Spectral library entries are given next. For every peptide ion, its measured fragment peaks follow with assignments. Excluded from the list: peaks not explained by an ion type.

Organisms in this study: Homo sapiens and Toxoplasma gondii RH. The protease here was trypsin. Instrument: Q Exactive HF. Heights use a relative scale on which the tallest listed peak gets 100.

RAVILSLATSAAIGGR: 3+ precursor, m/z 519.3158
272.135	4	y3-NH3
289.162	10	y3
311.705	5	b6-H2O²⁺
368.247	7	b7-H2O²⁺
402.246	20	y4
412.303	6	a4
440.300	24	b4
473.284	47	y5
525.390	5	a5
544.322	43	y6
553.388	17	b5
612.417	9	a6
622.404	68	b6-H2O
631.354	67	y7
640.415	100	b6
725.502	46	a7
732.401	74	y8
753.500	88	b7
785.422	29	y9-H2O
803.438	41	y9
824.542	26	b8
P(correct): 0.99